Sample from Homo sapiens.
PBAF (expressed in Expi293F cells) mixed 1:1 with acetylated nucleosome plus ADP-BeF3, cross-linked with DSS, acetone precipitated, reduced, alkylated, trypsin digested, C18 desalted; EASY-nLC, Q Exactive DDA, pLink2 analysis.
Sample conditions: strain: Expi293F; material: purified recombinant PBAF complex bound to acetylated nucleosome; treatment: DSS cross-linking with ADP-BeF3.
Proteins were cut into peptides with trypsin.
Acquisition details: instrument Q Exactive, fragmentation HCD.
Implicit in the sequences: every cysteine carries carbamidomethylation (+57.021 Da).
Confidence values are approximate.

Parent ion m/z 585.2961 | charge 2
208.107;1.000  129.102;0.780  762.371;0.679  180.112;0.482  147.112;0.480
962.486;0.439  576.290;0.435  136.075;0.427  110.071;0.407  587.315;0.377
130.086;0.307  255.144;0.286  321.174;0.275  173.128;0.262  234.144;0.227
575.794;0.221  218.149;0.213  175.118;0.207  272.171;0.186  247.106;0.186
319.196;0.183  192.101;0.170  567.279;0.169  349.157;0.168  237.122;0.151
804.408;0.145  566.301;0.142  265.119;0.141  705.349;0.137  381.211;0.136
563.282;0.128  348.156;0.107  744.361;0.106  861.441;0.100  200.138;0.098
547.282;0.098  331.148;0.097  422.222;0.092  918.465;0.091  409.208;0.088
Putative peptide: no peptide assigned